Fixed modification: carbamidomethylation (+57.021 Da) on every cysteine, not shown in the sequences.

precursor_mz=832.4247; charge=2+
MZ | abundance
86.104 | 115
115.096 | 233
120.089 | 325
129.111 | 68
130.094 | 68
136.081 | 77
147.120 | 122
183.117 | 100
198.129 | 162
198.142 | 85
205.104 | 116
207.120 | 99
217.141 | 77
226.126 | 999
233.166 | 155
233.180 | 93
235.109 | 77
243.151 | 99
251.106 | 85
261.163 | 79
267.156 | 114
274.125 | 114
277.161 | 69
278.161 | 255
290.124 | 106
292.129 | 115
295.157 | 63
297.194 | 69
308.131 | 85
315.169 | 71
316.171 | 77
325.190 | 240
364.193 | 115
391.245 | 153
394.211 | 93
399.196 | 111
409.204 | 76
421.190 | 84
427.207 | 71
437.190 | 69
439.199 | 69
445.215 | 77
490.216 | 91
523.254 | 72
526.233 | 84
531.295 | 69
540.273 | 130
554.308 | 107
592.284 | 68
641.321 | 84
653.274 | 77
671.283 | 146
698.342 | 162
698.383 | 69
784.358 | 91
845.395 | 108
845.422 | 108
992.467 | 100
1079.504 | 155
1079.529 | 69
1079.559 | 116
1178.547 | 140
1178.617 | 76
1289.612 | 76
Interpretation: FLPQVSFFGSYIMK (confidence 0.50); or FLPQVSFFGSYLMK (confidence 0.50)
Observed mass: 1662.835 Da
Identified fragments (top candidate): a(2) = 233.166, b(2)-H2O = 243.151, b(2) = 261.163, y(2) = 278.161, y(3) = 391.245, y(9)^2 = 540.273, y(4) = 554.308, y(5) = 641.321, y(6) = 698.342, y(7) = 845.422, y(9) = 1079.529, y(10) = 1178.617, y(11)-NH3 = 1289.612

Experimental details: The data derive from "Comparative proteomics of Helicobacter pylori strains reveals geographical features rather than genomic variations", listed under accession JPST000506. The sample: organism: Helicobacter pylori. Proteins were subjected to digestion with trypsin.